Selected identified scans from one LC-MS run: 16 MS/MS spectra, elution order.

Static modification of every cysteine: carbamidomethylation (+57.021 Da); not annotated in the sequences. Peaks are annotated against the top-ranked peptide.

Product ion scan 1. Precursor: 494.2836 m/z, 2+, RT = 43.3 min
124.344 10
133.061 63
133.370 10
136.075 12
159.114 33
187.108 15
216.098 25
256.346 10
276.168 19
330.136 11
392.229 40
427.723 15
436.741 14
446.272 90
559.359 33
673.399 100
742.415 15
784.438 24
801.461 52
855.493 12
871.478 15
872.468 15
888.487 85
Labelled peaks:
y_2	276.168
y_4	446.272
y_5	559.359
y_6	673.399
y_7	801.461
y_8	888.487
b_2	187.108
y_7-NH3	784.438
y_7-H2O(2+)	392.229
a_2	159.114
internal SQ	216.098
Putative peptide: VSQNLGLTR
Confidence: 99%
Chemical formula: C41H74N14O14 | Calculated monoisotopic mass: 986.5509 Da | Error: +1.8 ppm | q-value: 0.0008 | Order not shown by the fragments: G6-L7, T8-R9

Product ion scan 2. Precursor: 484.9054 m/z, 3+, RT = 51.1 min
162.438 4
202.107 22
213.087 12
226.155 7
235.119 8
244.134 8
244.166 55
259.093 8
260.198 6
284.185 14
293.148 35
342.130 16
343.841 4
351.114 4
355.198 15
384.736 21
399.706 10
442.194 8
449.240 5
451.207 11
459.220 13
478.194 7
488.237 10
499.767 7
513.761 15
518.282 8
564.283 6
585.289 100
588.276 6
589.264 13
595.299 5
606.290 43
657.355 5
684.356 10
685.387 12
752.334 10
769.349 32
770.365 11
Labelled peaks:
y_2	244.166
y_4	488.237
y_5	585.289
y_5(2+)	293.148
y_6	684.356
b_4	459.220
b_5	606.290
b_6	769.349
y_2-H2O	226.155
y_3-H2O	355.198
b_4-NH3	442.194
b_5-H2O	588.276
b_5-NH3	589.264
internal PD	213.087
internal PDE	342.130
internal SENF	478.194
Putative peptide: KSENFYVPDEPK
Confidence: 99%
Chemical formula: C66H97N15O22 | Calculated monoisotopic mass: 1451.6933 Da | Error: +0.8 ppm | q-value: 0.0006 | Order not shown by the fragments: K1-N4, D9-E10, P11-K12

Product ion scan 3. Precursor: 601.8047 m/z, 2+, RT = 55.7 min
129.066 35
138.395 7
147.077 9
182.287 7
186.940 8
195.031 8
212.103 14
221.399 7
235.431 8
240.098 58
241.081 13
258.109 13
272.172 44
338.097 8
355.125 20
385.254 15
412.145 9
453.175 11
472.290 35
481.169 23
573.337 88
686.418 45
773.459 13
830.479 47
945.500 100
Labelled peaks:
y_2	272.172
y_3	385.254
y_4	472.290
y_5	573.337
y_6	686.418
y_7	773.459
y_8	830.479
y_9	945.500
b_2	258.109
b_2-H2O	240.098
b_2-NH3	241.081
b_3-H2O	355.125
b_4-H2O	412.145
Putative peptide: EQDGSLTSLPR
Confidence: 99%
Chemical formula: C49H83N15O20 | Calculated monoisotopic mass: 1201.5939 Da | Error: +0.8 ppm | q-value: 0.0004 | Order not shown by the fragments: E1-Q2, P10-R11

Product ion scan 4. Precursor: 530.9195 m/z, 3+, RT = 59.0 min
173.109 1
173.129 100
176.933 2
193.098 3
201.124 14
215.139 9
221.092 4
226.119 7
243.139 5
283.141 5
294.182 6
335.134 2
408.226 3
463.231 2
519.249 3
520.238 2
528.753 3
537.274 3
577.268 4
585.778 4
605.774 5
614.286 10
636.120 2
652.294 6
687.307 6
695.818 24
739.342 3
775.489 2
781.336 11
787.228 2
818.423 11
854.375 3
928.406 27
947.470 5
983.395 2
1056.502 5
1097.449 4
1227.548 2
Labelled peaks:
y_2	294.182
y_3	408.226
y_5	652.294
y_6	781.336
y_7	928.406
y_8	1056.502
y_8(2+)	528.753
y_9(2+)	585.778
y_10(2+)	614.286
y_11(2+)	695.818
b_2	201.124
y_4-NH3	520.238
y_9-NH3(2+)	577.268
y_10-NH3(2+)	605.774
y_11-NH3(2+)	687.307
a_2	173.129
internal YG-CO	193.098
internal YG	221.092
internal YGN	335.134
internal YGNK	463.231
Putative peptide: SIYGNKFEDENFK
Confidence: 99%
Chemical formula: C72H103N17O24 | Calculated monoisotopic mass: 1589.7362 Da | Error: +0.3 ppm | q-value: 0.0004 | Order not shown by the fragments: S1-I2, D9-E10, F12-K13

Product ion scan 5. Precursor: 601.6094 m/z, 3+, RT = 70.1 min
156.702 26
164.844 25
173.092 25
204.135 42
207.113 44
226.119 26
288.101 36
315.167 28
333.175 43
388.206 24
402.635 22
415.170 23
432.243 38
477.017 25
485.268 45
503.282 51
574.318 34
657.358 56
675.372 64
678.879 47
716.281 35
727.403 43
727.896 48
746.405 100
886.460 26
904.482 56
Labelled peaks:
y_2	204.135
y_3	333.175
y_4	432.243
y_5	503.282
y_6	574.318
y_7	675.372
y_8	746.405
y_10	904.482
y_3-H2O	315.167
y_5-H2O	485.268
y_7-H2O	657.358
y_10-H2O	886.460
a_2	207.113
internal AT	173.092
Putative peptide: FSTTEDAM(ox)SAATAAVEGK
Confidence: 90%
Chemical formula: C74H119N19O31S | Calculated monoisotopic mass: 1801.8040 Da | Error: +1.3 ppm | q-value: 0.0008 | Order not shown by the fragments: F1-M8, S9-A10, G17-K18

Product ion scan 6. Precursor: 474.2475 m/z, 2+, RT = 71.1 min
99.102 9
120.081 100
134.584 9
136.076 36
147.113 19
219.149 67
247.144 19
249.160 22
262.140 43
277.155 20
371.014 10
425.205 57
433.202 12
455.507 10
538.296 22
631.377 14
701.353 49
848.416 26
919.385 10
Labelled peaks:
y_1	147.113
y_2	262.140
y_3	425.205
y_4	538.296
y_5	701.353
y_6	848.416
b_2	247.144
a_2	219.149
internal YL-CO	249.160
internal YL	277.155
imm. F	120.081
imm. Y	136.076
Putative peptide: VFYLYDK
Confidence: 99%
Chemical formula: C48H66N8O12 | Calculated monoisotopic mass: 946.4800 Da | Error: +0.5 ppm | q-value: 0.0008 | Order not shown by the fragments: none

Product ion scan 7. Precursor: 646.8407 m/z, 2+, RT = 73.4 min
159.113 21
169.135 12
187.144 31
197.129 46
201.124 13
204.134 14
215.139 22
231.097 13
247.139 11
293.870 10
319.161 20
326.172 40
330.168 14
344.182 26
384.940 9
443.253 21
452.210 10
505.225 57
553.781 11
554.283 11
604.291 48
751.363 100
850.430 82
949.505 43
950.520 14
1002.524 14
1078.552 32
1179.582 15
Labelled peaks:
y_2	204.134
y_3	319.161
y_5	505.225
y_6	604.291
y_7	751.363
y_8	850.430
y_9	949.505
y_10	1078.552
y_11	1179.582
b_2	215.139
b_3	344.182
b_4	443.253
b_2-H2O	197.129
b_3-H2O	326.172
a_2	187.144
internal TE	231.097
internal TEV	330.168
Putative peptide: LTEVVFVGEDGK
Confidence: 99%
Chemical formula: C58H93N13O20 | Calculated monoisotopic mass: 1291.6660 Da | Error: +0.7 ppm | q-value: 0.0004 | Order not shown by the fragments: G8-E9, G11-K12

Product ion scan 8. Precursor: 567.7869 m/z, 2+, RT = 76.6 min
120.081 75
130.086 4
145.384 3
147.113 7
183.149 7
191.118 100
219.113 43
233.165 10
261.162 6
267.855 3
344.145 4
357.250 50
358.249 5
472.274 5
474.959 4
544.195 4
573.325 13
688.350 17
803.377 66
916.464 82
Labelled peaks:
y_1	147.113
y_3	357.250
y_4	472.274
y_5	573.325
y_6	688.350
y_7	803.377
y_8	916.464
b_2	219.113
y_1-NH3	130.086
a_2	191.118
internal FL-CO	233.165
internal FL	261.162
internal LDD	344.145
imm. F	120.081
Putative peptide: AFLDDTDPIK
Confidence: 99%
Chemical formula: C51H79N11O18 | Calculated monoisotopic mass: 1133.5605 Da | Error: -1.1 ppm | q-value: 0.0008 | Order not shown by the fragments: A1-F2, P8-I9

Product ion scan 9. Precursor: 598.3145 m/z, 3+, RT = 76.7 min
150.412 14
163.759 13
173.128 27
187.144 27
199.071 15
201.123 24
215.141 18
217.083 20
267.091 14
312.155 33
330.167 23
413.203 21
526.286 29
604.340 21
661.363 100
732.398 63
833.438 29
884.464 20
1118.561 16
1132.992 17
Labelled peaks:
y_5	604.340
y_6	661.363
y_7	732.398
y_8	833.438
b_2	201.123
b_3	330.167
b_3-H2O	312.155
b_5-H2O	526.286
a_2	173.128
internal SE-H2O	199.071
internal SE	217.083
Putative peptide: ISELTIDTSTAGTQLSR
Confidence: 90%
Chemical formula: C74H129N21O30 | Calculated monoisotopic mass: 1791.9214 Da | Error: +0.1 ppm | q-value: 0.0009 | Order not shown by the fragments: I1-S2, L4-S9, T13-R17

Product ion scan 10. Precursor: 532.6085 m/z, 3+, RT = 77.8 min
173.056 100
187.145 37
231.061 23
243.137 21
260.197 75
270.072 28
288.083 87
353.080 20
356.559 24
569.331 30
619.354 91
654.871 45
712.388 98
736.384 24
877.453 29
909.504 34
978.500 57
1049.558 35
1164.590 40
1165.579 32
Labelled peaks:
y_2	260.197
y_7	909.504
y_10(2+)	619.354
y_11(2+)	654.871
y_12(2+)	712.388
b_2	173.056
b_3	288.083
b_3-H2O	270.072
internal DD	231.061
internal IE	243.137
Putative peptide: GDDATARPFYIELK
Confidence: 90%
Chemical formula: C72H110N18O23 | Calculated monoisotopic mass: 1594.7991 Da | Error: +2.8 ppm | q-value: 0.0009 | Order not shown by the fragments: G1-D2, T5-R7, P8-E12, L13-K14

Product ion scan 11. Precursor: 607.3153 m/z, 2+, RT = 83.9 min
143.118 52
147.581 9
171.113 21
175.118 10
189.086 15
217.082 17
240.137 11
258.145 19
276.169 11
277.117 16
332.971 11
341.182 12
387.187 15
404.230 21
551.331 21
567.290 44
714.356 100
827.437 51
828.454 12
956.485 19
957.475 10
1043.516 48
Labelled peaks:
y_1	175.118
y_2	276.169
y_3	404.230
y_4	567.290
y_5	714.356
y_6	827.437
y_7	956.485
y_8	1043.516
b_2	171.113
b_3	258.145
b_4	387.187
b_3-H2O	240.137
a_2	143.118
internal SE-CO	189.086
internal SE	217.082
Putative peptide: GLSEIFYQTR
Confidence: 99%
Chemical formula: C55H84N14O17 | Calculated monoisotopic mass: 1212.6139 Da | Error: +1.8 ppm | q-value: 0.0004 | Order not shown by the fragments: G1-L2

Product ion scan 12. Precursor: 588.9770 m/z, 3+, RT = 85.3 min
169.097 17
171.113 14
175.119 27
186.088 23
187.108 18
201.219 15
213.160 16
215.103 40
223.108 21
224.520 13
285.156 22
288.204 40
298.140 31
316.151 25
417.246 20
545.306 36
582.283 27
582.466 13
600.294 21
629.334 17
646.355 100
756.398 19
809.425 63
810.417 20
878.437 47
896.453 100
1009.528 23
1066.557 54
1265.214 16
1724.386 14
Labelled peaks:
y_1	175.119
y_2	288.204
y_3	417.246
y_4	545.306
y_5	646.355
y_6	809.425
y_7	896.453
y_8	1009.528
y_9	1066.557
b_2	215.103
b_3	316.151
b_6	600.294
b_8	756.398
y_5-NH3	629.334
y_7-H2O	878.437
b_3-H2O	298.140
b_6-H2O	582.283
a_2	187.108
internal GL	171.113
internal GQ	186.088
internal VGQ	285.156
Putative peptide: VDTVGQVGLSYTQELR
Confidence: 99%
Chemical formula: C76H125N21O27 | Calculated monoisotopic mass: 1763.9054 Da | Error: +2.1 ppm | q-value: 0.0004 | Order not shown by the fragments: V1-D2, V4-Q6

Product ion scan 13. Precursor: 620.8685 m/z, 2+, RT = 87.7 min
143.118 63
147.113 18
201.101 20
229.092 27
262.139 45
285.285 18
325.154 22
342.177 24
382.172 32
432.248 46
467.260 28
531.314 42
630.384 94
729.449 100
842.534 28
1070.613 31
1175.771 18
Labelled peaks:
y_1	147.113
y_2	262.139
y_4	432.248
y_5	531.314
y_6	630.384
y_7	729.449
y_8	842.534
y_10	1070.613
b_4-NH3	382.172
a_2	143.118
internal NN	229.092
internal LNN	342.177
Putative peptide: GLNNLVVVGLDK
Confidence: 99%
Chemical formula: C55H97N15O17 | Calculated monoisotopic mass: 1239.7187 Da | Error: +3.0 ppm | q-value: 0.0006 | Order not shown by the fragments: G1-L2, G9-L10

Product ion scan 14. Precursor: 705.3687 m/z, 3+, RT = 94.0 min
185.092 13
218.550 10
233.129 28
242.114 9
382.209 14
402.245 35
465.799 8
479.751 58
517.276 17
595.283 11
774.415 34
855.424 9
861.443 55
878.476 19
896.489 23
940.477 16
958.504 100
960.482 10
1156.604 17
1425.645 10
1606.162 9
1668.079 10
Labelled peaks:
y_4	402.245
y_5	517.276
y_8	774.415
y_9	861.443
y_10	958.504
y_10(2+)	479.751
b_10	896.489
b_12	1156.604
y_10-H2O	940.477
b_10-H2O	878.476
internal SP	185.092
internal GSP	242.114
internal PVGQ	382.209
Putative peptide: LGLPVGQSGSPYPSGSLDGIGR
Confidence: 90%
Chemical formula: C92H148N26O31 | Calculated monoisotopic mass: 2113.0804 Da | Error: +1.8 ppm | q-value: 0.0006 | Order not shown by the fragments: L1-S10, P11-Y12, G15-L17, G19-R22

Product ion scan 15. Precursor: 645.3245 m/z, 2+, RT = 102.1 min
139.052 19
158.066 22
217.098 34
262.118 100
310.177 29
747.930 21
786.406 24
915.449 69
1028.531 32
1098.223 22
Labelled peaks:
y_2	310.177
y_6	786.406
y_7	915.449
y_8	1028.531
b_2	262.118
Putative peptide: FNIEEFSIYK
Confidence: 90%
Chemical formula: C62H88N12O18 | Calculated monoisotopic mass: 1288.6340 Da | Error: +0.4 ppm | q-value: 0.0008 | Order not shown by the fragments: F1-N2, E5-I8, Y9-K10

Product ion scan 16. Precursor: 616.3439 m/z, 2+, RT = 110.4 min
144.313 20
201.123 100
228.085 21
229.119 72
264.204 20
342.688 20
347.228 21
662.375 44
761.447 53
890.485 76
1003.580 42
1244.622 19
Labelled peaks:
y_3	347.228
y_6	662.375
y_7	761.447
y_8	890.485
y_9	1003.580
b_2	229.119
a_2	201.123
Putative peptide: DLLEVSDILSK
Confidence: 99%
Chemical formula: C54H94N12O20 | Calculated monoisotopic mass: 1230.6707 Da | Error: +2.0 ppm | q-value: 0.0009 | Order not shown by the fragments: D1-L2, S6-I8, L9-K11

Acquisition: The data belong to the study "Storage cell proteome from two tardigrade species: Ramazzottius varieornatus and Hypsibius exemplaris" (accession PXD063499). Species in the dataset: Ramazzottius varieornatus and Hypsibius exemplaris. Recorded for this sample: material: storage cells; treatment: starved 48 h. The proteins had been digested by trypsin. These are HCD spectra acquired on Orbitrap Exploris 480.